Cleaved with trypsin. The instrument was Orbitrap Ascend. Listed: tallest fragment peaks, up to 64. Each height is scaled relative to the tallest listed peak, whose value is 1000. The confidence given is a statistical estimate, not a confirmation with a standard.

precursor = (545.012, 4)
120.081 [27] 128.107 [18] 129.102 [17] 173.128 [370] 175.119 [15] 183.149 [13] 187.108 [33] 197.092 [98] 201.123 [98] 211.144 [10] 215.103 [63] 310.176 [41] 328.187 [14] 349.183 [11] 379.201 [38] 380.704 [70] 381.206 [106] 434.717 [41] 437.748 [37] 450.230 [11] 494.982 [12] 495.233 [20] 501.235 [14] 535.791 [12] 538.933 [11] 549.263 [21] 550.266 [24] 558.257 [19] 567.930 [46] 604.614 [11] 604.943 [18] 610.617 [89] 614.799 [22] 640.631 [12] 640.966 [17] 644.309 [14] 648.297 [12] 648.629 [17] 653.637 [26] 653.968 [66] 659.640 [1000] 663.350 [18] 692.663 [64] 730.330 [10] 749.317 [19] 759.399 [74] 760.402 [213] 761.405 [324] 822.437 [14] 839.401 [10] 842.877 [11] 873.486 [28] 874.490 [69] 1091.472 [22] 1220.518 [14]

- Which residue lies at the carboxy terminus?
  It is arginine (R).

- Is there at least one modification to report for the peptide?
  Yes, this peptide has carbamidomethylation on H14.

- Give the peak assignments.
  [(175.119, "y1"), (349.183, "y3"), (450.230, "y4"), (644.309, "y5"), (379.201, "y6^2+"), (501.235, "y8^2+"), (558.257, "y9^2+"), (614.799, "y10^2+"), (567.930, "y14^3+"), (610.617, "y15^3+"), (659.640, "y16^3+"), (494.982, "y16^4+"), (692.663, "y17^3+"), (201.123, "b2"), (434.717, "y7-H2O^2+"), (842.877, "y14-NH3^2+"), (173.128, "a2"), (120.081, "imm F"), (495.233, "y16^4+ isotope")]

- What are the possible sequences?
  TVFQSRDDINDEIH(cam)TSSR (prob. 0.90)